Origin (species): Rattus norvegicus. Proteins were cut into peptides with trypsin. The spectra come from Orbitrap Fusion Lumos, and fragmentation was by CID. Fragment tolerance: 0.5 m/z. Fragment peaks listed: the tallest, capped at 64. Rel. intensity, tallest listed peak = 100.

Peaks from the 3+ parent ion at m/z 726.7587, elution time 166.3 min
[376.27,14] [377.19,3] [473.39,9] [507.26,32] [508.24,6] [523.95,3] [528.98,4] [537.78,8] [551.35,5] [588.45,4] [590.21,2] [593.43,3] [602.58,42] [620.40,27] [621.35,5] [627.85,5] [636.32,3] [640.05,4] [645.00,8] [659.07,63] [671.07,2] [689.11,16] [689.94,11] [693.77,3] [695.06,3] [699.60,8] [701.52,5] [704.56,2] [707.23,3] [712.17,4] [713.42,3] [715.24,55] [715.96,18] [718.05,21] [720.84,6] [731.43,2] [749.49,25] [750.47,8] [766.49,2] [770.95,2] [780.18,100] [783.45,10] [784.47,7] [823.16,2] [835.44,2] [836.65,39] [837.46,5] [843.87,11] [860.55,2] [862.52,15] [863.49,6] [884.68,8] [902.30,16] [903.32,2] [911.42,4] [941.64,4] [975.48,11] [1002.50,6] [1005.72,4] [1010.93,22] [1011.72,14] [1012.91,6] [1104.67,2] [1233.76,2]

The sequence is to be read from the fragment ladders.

A neutral mass of 2177.254 Da follows from the precursor at m/z 726.7587 with charge 3+.

Here is the y series, read from the C-terminus and starting from water plus a proton (19.018):
y1 376.27: +357.25 = K(+229.16)
y2 507.26: +130.99 = M
y3 620.40: +113.14 = L/I
y4 749.49: +129.09 = E
y5 862.52: +113.03 = L/I
y6 975.48: +112.96 = L/I
y7 1104.67: +129.19 = E
y8 1233.76: +129.09 = E
Beyond the last y ion, up to the whole peptide (MH+): 944.50 = a stretch of undetermined residues

Reading, N- to C-terminus: [944.50 Da]EELLELMK[+229.1629] (unresolved stretches are given as masses). L is written for L/I.

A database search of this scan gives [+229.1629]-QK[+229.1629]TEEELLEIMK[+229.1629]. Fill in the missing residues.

- [+229.1629]-QK[+229.1629]TE: calculated 944.570, observed 944.50
Peptide mass: 2177.259 Da (calculated).

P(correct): 0.99
Fragment annotation: 780.18 b9^2 | 659.07 b7^2 | 715.24 b8^2 or b2 | 602.58 b6^2 | 836.65 b10^2 | 507.26 y2 | 620.40 y3 | 749.49 y4 | 902.30 b11^2 or y11-H2O^2 | 862.52 y5 | 376.27 y1 | 975.48 y6 | 473.39 b4^2 | 750.47 y4 isotope | 863.49 y5 isotope | 508.24 y2 isotope | 621.35 y3 isotope | 377.19 y1 isotope | 1104.67 y7 | 731.43 y4-H2O | 1233.76 y8